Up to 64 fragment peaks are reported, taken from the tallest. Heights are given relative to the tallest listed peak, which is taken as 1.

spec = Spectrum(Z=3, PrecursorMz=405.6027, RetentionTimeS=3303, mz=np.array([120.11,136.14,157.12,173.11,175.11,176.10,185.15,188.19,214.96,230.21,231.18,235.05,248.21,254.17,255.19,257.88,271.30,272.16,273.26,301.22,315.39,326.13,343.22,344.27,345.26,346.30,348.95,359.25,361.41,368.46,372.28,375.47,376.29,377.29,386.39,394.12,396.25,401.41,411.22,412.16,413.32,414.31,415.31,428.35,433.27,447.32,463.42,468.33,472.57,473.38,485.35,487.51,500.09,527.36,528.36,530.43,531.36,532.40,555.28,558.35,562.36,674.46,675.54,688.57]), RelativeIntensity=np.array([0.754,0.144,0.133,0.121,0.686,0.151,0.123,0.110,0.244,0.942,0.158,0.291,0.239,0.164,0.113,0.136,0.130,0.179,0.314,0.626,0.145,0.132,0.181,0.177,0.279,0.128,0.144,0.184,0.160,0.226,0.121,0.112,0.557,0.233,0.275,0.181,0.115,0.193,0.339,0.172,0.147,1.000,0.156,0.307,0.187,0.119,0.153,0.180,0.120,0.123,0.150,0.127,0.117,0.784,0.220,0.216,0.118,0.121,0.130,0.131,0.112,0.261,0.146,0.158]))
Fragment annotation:
175.11,y1
428.35,y3
271.30,y4^2
230.21,y5^3
401.41,y6^2
301.22,b1
414.31,b2
527.36,b3
674.46,b4
157.12,y1-18
411.22,y3-17
396.25,b2-18
273.26,a1
120.11,immonium F
415.31,b2 13C
528.36,b3 13C
675.54,b4 13C
Potential peptides:
  (+229.16)-ALLFIPRR	secure, 98%
Mods: a TMT 6/10/11-plex tag on the N-terminus
Formula: C55[13C]4H100N15[15N]O11
Precursor error: +0.1 ppm
Matched intensity: 47%
Bonds covered: 6 of 7
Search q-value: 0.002
Source protein: Heat shock protein HSP 90-beta (HSP90AB1, P08238)
Order not shown by the fragments: P6-R7

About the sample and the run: The sample analysed here came from Homo sapiens. Digestion: trypsin. Peptides were fragmented with HCD and the spectra were recorded on Orbitrap Fusion. MS2 resolution: low (0.5 m/z tolerance).